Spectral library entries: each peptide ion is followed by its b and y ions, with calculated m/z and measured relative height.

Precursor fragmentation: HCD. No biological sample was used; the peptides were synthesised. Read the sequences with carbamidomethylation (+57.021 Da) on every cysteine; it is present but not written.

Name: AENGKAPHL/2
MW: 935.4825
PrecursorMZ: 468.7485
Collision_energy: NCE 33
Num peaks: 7
201.087 81 b2
269.161 52 y2
366.214 100 y3
368.709 43 y7(2+)
437.251 41 y4
622.367 54 y6
736.410 52 y7

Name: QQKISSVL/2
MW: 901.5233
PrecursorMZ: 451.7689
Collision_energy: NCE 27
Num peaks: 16
132.102 100 y1
231.170 21 y2
257.124 6 b2
293.171 1 b5(2+)
318.202 2 y3
336.687 5 b6(2+)
385.219 1 b3
386.222 13 b7(2+)
405.234 2 y4
498.303 6 b4
518.318 1 y5
585.336 4 b5
646.413 17 y6
672.367 15 b6
771.436 14 b7
774.472 4 y7

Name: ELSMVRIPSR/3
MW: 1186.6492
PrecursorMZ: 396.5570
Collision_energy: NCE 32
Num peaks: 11
175.119 44 y1
243.134 1 b2
262.151 3 y2
314.698 10 y5(2+)
359.204 20 y3
364.232 34 y6(2+)
429.753 29 y7(2+)
472.288 10 y4
473.269 100 y8(2+)
529.811 5 y9(2+)
628.389 2 y5

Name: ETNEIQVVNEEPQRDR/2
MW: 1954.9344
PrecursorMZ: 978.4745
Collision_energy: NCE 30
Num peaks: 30
175.119 100 y1
231.098 4 b2
290.146 14 y2
345.140 11 b3
446.247 2 y3
474.183 46 b4
522.247 4 y8(2+)
571.781 7 y9(2+)
587.267 20 b5
621.315 11 y10(2+)
671.358 61 y5
685.345 19 y11(2+)
715.326 16 b6
741.887 69 y12(2+)
800.401 25 y6
806.408 13 y13(2+)
814.394 20 b7
863.429 16 y14(2+)
913.463 13 b8
913.953 80 y15(2+)
929.444 5 y7
1043.486 10 y8
1142.555 9 y9
1156.548 6 b10
1241.623 5 y10
1285.591 4 b11
1369.682 6 y11
1482.766 2 y12
1666.803 3 b14
1781.830 27 b15

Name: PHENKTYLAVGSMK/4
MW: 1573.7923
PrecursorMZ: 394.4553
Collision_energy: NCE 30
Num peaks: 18
147.113 44 y1
183.096 2 y3(2+)
235.119 44 b2
261.141 2 y5(2+)
278.153 23 y2
354.177 2 b6(2+)
364.162 5 b3
365.185 14 y3
385.205 2 b10(3+)
422.207 100 y4
435.709 8 b7(2+)
478.204 2 b4
492.251 9 b8(2+)
521.275 24 y5
527.769 6 b9(2+)
592.312 10 y6
606.299 9 b5
707.347 3 b6

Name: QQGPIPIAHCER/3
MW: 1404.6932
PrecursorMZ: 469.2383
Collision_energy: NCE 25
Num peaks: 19
175.119 1 y1
257.124 3 b2
301.129 5 y4(2+)
304.162 1 y2
314.146 1 b3
336.648 6 y5(2+)
393.190 2 y6(2+)
441.716 100 y7(2+)
464.192 5 y3
498.258 5 y8(2+)
524.283 3 b5
546.785 6 y9(2+)
575.295 38 y10(2+)
601.251 10 y4
639.325 1 y11(2+)
672.288 16 y5
785.372 3 y6
882.425 17 y7
995.509 1 y8

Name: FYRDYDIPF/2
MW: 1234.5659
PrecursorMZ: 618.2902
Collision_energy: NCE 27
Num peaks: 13
166.086 2 y1
263.139 100 y2
376.223 1 y3
430.682 2 b6(2+)
467.240 1 b3
487.224 1 b7(2+)
535.751 1 b8(2+)
582.267 1 b4
745.330 1 b5
860.357 54 b6
925.441 1 y7
973.441 76 b7
1088.505 1 y8

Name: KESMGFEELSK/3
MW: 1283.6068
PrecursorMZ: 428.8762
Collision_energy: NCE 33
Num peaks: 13
147.113 59 y1
173.092 7 b3(2+)
234.145 100 y2
258.145 28 b2
345.177 13 b3
347.229 37 y3
376.695 3 y6(2+)
476.271 42 y4
533.239 48 b5
605.314 59 y5
680.307 18 b6
752.383 10 y6
809.404 11 y7

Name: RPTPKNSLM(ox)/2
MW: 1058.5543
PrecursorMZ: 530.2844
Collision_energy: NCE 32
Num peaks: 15
166.053 100 y1
254.161 24 b2
279.137 28 y2
347.703 8 b6(2+)
355.209 42 b3
366.169 5 y3
391.219 24 b7(2+)
447.761 36 b8(2+)
580.357 39 b5
608.307 3 y5
694.399 27 b6
705.360 12 y6
781.432 30 b7
894.516 49 b8
903.460 8 y8